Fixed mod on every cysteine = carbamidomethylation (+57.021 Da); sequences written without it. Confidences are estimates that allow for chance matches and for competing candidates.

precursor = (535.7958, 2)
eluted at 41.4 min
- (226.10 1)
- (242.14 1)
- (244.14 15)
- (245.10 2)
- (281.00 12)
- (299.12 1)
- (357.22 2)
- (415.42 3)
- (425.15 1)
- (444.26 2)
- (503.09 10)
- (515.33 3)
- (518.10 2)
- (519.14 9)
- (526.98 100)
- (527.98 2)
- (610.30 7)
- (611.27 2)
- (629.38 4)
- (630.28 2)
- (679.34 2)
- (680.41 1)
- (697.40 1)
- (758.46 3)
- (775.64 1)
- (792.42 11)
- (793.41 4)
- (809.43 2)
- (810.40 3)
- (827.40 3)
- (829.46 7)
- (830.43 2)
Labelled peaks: prec-18(2+) 526.98, y2 244.14, y8 829.46, b6-17 610.30, y6 629.38, b8-17 810.40, y5 515.33, b8 827.40, y8(2+) 415.42, y7 758.46, y8 isotope 830.43, y4 444.26, b8-18 809.43, y3 357.22, y6 isotope 630.28, b2 242.14
Best candidate: QLAENASIPK
How sure: firm, 99%
Mods: none; Calculated mass: 1069.5768 Da; Mass error: +0.3 ppm; Share of listed intensity explained: 71%; Backbone bonds with an ion: 7 of 9; Protein: Citrate synthase (HNR31_000537, A0A7V9Z4C9); Species: Thermaerobacillus caldiproteolyticus; Measured neutral mass: 1069.577 Da

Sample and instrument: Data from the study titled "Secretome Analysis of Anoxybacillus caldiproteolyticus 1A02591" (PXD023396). The origin of the sample is Thermaerobacillus caldiproteolyticus. The protease here was trypsin. The instrument in this experiment was LTQ Orbitrap Elite; ions were fragmented by CID. Low-resolution MS/MS; allow 0.5 m/z on fragment masses.